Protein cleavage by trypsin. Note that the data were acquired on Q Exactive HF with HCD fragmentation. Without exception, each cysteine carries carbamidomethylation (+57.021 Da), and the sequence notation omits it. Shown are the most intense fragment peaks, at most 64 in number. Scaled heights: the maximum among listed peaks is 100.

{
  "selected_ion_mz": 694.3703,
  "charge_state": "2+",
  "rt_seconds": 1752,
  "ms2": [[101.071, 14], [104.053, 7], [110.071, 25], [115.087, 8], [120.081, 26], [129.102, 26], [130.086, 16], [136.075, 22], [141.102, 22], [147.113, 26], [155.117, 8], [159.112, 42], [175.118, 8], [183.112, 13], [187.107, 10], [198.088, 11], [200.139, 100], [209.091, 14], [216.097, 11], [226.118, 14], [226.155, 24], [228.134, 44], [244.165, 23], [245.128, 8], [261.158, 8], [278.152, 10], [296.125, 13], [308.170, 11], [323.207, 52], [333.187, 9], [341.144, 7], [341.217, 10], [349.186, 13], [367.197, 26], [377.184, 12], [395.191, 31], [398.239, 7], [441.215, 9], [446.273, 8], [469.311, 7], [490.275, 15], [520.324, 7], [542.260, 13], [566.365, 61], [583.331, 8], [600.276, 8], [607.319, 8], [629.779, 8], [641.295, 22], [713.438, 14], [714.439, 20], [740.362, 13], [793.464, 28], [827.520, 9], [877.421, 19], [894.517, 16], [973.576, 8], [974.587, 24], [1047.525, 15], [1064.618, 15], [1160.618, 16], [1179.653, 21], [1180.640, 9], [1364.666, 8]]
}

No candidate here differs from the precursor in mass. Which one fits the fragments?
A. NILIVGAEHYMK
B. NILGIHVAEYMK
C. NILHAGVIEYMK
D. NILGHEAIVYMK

Answer: B (NILGIHVAEYMK). Tally of matched b and y ions: 7 for A, 11 for B, 7 for C and 8 for D.

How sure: confident, 99%
Fragment matches: 104.053 Imm-M, 110.071 Imm-H, 129.102 y1-H2O, 130.086 y1-NH3, 136.075 Imm-Y, 147.113 y1, 200.139 a2, 228.134 b2, 278.152 y2, 308.170 internal-GIH, 323.207 b3-H2O, 341.217 b3, 398.239 b4, 441.215 y3, 641.295 y5, 740.362 y6, 877.421 y7, 1047.525 y9, 1160.618 y10